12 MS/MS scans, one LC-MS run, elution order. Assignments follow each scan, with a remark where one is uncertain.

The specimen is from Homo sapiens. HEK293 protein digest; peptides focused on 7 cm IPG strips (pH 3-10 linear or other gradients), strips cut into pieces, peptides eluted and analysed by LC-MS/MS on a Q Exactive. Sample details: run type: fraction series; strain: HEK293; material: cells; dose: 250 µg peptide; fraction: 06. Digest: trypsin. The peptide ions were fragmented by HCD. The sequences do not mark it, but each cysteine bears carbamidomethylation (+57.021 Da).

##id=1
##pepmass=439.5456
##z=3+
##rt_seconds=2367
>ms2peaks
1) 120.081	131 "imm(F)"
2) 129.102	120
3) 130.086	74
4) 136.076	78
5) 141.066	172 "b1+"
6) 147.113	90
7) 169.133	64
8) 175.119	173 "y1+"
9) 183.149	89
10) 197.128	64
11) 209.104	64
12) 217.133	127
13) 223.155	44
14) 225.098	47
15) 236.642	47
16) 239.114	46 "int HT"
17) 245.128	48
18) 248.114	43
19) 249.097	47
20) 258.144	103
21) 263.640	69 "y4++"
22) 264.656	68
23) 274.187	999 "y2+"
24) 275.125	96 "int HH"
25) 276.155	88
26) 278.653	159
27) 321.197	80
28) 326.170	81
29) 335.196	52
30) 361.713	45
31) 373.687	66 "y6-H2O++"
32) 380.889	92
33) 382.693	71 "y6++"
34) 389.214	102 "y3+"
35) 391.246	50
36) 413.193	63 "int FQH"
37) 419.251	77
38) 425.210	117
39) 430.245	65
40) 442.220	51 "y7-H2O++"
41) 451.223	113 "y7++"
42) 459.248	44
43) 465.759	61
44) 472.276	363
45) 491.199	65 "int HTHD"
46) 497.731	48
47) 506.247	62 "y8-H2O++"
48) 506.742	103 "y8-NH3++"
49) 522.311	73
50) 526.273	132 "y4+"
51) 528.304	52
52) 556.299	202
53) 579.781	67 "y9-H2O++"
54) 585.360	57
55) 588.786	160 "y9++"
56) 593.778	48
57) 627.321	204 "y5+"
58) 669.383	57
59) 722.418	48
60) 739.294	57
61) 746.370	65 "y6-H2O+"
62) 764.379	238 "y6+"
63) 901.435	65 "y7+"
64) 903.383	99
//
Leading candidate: (carb)-PFQHHTHDVR - 0.99
Explained intensity: 50%; From protein: U3 small nucleolar RNA-associated protein 4 homolog (UTP4, Q969X6)

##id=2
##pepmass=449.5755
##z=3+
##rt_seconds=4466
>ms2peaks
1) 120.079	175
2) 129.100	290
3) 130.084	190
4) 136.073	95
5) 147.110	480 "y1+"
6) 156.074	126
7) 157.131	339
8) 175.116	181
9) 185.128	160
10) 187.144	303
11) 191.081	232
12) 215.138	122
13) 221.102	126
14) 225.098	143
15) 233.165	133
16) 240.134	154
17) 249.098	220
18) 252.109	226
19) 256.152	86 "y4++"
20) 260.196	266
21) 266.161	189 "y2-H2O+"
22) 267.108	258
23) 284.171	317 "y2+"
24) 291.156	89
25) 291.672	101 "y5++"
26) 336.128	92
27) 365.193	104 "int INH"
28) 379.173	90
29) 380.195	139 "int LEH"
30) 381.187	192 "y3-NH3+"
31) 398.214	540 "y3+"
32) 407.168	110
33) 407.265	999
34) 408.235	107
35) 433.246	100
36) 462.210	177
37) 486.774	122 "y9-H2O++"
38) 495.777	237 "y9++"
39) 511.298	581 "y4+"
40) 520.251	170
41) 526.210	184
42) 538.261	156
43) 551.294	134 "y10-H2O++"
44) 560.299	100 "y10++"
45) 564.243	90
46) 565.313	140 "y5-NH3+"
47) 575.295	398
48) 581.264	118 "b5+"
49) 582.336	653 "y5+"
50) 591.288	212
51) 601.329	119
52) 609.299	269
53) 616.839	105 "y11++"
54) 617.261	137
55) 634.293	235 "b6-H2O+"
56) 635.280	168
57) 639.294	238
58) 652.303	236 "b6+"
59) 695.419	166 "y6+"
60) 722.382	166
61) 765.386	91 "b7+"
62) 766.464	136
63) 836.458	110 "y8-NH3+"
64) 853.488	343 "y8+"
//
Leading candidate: (carb)-ALEHSALAINHK - 0.99
Explained intensity: 41%

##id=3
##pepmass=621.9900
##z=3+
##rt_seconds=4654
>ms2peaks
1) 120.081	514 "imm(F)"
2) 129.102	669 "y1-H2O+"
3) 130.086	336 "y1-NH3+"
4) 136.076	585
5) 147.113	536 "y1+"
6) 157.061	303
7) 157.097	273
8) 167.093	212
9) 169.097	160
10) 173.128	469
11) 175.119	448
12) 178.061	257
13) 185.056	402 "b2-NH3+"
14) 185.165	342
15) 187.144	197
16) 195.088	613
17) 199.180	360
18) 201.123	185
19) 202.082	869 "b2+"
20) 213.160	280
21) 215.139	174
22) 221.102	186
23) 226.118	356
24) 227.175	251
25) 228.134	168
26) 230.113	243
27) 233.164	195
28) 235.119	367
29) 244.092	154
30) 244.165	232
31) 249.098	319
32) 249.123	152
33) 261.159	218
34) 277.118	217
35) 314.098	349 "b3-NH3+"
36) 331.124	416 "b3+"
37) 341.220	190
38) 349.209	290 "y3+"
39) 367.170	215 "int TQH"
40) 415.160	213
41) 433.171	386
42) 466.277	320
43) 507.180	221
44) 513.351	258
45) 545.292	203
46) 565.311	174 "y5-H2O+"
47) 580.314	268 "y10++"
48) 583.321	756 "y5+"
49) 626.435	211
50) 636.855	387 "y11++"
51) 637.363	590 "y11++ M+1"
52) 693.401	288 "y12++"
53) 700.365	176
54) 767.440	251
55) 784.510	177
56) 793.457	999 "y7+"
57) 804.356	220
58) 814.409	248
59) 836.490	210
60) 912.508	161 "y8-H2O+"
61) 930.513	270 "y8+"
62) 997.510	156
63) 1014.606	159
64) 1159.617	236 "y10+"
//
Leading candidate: SNEFIITQHPLPHTTK as its M+1 isotope - 0.90
Explained intensity: 43%; From protein: Receptor-type tyrosine-protein phosphatase gamma (PTPRG, P23470)

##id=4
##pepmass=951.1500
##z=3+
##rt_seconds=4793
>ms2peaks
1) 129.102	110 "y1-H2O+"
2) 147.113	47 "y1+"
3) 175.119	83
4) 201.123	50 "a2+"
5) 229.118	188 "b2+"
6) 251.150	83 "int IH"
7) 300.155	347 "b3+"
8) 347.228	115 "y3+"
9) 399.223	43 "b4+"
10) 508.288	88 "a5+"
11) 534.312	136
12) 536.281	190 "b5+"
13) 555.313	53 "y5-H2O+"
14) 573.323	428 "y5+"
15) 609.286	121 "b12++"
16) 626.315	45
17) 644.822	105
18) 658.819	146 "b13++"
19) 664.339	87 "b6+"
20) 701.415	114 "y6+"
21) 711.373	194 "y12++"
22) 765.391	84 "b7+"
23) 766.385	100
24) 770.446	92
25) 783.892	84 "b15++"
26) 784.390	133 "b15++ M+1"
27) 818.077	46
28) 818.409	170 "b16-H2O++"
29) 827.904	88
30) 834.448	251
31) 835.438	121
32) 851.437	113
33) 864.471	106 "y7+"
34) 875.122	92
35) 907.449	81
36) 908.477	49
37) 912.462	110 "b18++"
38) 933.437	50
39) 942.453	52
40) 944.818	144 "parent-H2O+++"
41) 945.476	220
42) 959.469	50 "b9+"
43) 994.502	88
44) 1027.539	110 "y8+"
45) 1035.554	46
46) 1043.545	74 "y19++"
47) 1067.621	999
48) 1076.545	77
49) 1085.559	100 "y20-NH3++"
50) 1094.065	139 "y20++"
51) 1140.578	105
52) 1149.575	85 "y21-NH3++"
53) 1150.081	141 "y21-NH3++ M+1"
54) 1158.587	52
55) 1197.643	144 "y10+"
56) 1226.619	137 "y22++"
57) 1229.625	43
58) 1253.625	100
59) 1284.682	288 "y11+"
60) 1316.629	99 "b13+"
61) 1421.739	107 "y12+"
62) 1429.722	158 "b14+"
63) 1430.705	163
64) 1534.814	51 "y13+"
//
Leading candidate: DLAVHQTGHNSGVIHSGIYYKPESLK as its M+1 isotope - 0.90
Explained intensity: 59%; From protein: L-2-hydroxyglutarate dehydrogenase, mitochondrial (L2HGDH, Q9H9P8)

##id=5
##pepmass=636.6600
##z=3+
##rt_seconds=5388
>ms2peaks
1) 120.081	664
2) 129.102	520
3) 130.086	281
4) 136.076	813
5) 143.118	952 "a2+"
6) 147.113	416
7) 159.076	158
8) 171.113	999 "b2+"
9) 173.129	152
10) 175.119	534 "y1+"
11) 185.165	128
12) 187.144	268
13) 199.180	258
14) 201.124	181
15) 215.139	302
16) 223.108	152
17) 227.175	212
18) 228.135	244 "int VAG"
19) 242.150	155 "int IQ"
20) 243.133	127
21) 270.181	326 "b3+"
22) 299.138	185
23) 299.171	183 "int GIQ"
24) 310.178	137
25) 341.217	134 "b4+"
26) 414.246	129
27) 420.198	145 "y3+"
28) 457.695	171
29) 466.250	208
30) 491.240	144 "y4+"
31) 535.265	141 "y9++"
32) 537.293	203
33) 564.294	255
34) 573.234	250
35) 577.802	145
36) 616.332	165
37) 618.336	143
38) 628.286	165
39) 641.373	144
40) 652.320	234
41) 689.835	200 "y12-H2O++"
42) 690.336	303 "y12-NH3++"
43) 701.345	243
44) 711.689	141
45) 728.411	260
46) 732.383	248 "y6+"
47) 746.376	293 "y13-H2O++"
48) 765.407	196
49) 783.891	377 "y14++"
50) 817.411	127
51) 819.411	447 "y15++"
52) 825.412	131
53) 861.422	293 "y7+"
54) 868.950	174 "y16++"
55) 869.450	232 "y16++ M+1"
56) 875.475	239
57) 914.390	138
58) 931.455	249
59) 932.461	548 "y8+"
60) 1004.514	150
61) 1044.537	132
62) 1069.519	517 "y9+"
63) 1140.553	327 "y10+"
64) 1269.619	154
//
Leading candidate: AVVAGIQQAHAEQLANMR as its M+1 isotope - 0.90
Explained intensity: 46%; From protein: MAP kinase-activated protein kinase 5 (MAPKAPK5, Q8IW41)

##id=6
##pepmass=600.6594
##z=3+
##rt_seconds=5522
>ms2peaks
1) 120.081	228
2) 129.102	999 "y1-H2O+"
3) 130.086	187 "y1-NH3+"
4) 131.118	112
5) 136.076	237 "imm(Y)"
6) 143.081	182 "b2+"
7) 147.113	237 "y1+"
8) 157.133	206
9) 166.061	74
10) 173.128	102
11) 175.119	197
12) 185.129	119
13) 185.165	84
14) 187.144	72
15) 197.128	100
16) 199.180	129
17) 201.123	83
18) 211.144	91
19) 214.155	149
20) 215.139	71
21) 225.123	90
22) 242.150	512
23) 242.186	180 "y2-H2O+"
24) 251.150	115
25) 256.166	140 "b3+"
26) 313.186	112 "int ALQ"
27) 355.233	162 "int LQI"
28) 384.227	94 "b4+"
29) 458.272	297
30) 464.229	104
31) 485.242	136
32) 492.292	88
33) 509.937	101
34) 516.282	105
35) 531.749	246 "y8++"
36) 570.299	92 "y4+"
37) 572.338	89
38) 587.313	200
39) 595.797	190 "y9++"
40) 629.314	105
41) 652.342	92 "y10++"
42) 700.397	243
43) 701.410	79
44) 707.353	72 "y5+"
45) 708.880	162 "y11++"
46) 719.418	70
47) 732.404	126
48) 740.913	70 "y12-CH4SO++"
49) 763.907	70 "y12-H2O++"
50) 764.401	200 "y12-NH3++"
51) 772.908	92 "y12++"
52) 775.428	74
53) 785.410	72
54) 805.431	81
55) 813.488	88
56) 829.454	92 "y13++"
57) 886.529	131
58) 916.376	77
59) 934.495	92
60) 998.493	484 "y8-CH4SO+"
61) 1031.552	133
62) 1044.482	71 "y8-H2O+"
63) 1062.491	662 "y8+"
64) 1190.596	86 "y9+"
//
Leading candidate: AALQILKPEEHM(ox)YLK - 0.99
Explained intensity: 51%; From protein: Nucleolar pre-ribosomal-associated protein 1 (URB1, O60287)

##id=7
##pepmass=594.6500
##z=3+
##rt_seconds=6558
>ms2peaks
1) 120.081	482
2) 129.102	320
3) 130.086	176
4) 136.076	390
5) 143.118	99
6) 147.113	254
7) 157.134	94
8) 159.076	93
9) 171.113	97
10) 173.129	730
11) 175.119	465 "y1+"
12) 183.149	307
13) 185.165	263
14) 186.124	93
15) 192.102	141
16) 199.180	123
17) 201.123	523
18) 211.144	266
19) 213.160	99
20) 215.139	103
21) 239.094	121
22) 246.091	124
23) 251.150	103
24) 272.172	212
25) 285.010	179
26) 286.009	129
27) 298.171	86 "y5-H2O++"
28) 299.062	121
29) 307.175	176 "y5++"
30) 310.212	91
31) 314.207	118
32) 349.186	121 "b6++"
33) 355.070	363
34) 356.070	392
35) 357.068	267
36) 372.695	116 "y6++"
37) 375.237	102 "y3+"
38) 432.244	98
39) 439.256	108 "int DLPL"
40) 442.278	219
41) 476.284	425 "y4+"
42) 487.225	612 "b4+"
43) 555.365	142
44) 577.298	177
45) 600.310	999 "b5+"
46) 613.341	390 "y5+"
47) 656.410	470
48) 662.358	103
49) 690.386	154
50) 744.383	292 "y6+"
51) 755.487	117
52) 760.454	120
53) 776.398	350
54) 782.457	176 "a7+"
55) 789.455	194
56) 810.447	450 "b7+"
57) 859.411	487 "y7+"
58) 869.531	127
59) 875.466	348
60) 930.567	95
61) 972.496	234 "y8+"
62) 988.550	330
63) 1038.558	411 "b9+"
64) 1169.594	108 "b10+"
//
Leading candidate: RNTDLPLLDMHTVTR - 0.99
Explained intensity: 37%; From protein: GRIP and coiled-coil domain-containing protein 2 (GCC2, Q8IWJ2)

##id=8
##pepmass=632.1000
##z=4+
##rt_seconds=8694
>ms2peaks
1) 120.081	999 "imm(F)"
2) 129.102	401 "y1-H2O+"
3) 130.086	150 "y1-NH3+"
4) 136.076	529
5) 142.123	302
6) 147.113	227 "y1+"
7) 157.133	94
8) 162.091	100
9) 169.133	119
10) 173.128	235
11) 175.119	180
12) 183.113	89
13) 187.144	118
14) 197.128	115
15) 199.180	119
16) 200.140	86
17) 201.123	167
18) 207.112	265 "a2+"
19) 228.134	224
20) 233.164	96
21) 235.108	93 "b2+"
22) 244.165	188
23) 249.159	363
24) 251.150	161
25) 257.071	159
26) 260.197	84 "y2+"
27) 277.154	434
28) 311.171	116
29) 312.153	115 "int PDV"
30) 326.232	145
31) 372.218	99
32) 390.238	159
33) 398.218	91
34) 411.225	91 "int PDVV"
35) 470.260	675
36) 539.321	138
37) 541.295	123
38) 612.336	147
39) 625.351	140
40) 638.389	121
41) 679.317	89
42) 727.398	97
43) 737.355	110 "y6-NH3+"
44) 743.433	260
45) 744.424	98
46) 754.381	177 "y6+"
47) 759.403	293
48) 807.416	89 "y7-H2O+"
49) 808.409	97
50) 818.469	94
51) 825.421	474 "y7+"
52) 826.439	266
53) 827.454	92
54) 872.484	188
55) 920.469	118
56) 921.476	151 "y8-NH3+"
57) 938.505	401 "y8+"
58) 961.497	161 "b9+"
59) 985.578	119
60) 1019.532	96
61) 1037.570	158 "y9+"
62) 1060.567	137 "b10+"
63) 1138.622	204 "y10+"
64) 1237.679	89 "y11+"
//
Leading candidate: FSTSVKPDVVVQVTVLAENNHIK as its M+1 isotope - 0.90
Explained intensity: 37%; From protein: Phosphorylase b kinase regulatory subunit alpha, liver isoform (PHKA2, P46019)

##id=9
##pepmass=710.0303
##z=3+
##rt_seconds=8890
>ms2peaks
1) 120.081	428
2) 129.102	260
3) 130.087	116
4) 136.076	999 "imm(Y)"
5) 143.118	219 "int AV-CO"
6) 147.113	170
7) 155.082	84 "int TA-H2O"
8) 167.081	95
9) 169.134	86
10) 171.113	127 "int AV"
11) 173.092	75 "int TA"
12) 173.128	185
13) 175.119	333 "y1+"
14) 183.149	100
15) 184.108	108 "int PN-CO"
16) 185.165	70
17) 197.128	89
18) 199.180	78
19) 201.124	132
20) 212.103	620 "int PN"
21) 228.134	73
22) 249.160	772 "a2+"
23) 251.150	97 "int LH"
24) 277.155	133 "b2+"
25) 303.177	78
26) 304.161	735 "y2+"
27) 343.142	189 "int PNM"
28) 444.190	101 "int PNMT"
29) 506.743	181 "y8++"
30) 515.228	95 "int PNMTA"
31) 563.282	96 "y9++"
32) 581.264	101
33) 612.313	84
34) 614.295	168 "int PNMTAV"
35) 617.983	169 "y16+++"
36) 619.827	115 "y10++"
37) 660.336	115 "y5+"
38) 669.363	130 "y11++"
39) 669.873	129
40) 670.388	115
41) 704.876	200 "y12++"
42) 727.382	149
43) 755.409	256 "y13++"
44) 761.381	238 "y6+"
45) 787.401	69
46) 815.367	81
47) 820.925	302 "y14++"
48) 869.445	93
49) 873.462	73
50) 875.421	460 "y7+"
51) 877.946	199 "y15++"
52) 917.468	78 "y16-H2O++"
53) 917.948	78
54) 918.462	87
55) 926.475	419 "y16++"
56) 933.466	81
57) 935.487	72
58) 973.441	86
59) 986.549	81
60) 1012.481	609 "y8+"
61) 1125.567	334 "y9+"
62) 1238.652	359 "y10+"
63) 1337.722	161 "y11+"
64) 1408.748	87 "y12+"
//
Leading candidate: LYPNMTAVLLHNTQLDQ(deam)R - 0.90; LYPNMTAVLLHNTQ(deam)LDQR - 0.10
The site of the modification is ambiguous.
Explained intensity: 74%; From protein: Polyribonucleotide nucleotidyltransferase 1, mitochondrial (PNPT1, Q8TCS8)

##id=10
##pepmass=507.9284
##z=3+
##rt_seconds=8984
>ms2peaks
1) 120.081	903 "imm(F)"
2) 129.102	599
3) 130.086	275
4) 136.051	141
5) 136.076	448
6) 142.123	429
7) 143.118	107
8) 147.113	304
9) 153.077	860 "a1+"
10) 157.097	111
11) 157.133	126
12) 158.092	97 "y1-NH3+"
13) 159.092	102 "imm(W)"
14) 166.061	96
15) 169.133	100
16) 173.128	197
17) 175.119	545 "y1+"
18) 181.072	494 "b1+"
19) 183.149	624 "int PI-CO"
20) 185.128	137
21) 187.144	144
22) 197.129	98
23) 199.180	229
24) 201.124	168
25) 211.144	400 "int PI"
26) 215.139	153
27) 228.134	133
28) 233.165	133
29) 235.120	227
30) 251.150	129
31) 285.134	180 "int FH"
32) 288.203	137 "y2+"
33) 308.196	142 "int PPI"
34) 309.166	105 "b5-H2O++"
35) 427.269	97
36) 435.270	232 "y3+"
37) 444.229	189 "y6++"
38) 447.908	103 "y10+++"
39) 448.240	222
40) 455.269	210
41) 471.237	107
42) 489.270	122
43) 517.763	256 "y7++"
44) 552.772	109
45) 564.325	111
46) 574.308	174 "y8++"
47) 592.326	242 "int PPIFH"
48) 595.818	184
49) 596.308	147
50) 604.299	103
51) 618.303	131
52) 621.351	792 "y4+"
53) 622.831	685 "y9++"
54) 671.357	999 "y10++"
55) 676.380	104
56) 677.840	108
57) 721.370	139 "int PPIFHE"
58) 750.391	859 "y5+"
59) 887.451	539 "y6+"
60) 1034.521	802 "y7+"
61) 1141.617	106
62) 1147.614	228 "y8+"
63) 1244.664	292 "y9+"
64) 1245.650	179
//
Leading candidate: (carb)-HPPIFHEWFLR - 0.99
Explained intensity: 63%; From protein: Serine/threonine-protein kinase ATR (ATR, Q13535)

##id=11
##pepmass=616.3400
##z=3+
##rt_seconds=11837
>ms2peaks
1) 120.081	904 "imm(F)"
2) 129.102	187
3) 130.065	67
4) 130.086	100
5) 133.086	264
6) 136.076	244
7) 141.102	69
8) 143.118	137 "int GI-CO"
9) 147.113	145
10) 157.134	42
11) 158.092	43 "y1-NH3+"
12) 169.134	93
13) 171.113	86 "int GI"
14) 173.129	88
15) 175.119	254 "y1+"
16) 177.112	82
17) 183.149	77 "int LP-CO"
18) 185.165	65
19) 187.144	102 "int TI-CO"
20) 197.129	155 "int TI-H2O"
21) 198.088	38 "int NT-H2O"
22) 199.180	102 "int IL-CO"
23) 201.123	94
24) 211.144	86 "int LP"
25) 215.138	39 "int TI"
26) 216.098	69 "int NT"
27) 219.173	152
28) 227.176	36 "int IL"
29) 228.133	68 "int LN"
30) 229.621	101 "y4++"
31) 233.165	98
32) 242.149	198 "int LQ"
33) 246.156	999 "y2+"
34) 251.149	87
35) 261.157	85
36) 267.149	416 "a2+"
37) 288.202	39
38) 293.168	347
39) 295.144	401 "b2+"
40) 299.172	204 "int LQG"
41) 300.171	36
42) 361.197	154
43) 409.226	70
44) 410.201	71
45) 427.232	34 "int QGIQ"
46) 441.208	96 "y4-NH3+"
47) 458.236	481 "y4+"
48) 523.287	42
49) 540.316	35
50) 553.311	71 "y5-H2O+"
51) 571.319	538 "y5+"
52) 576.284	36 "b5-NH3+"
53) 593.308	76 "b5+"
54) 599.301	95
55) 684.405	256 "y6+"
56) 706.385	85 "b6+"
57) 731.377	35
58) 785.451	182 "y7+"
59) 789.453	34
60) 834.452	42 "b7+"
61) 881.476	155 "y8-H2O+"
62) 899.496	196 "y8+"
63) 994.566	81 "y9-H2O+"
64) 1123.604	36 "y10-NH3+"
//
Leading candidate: FFLQGIQLNTILPDAR as its M+1 isotope - 0.80; FFLQGIQ(deam)LNTILPDAR - 0.05
Either deamidation, or the instrument picked a heavier isotope.
From protein: Lysosome-associated membrane glycoprotein 1 (LAMP1, P11279)

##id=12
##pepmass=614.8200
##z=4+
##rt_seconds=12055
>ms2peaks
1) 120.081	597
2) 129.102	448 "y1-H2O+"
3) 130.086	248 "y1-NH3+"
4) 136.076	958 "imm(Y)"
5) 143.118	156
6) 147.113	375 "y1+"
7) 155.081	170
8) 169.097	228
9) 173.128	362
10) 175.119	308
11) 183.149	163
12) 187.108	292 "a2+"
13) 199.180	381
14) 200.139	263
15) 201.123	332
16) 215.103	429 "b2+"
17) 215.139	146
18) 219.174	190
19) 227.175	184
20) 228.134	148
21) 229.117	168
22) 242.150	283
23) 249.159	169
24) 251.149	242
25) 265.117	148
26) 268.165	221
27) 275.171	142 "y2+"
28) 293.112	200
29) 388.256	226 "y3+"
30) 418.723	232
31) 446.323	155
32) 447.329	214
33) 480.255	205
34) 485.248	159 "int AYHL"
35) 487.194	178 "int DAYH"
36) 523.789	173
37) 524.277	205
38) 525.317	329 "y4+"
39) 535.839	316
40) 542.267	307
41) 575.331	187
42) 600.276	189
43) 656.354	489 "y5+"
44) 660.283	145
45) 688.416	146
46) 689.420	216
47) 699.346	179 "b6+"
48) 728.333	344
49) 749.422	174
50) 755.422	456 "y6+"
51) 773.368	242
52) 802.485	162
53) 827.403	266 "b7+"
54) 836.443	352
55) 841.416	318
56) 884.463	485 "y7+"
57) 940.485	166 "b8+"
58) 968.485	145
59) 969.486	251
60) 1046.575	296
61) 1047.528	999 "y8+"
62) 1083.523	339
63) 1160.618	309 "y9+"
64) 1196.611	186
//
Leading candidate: VDAYHLQLQN(deam)LLYEVMHLQK - 0.50; VDAYHLQLQ(deam)NLLYEVMHLQK - 0.35; VDAYHLQLQNLLYEVMHLQK as its M+1 isotope - 0.10
From protein: THO complex subunit 5 (THOC5, Q13769)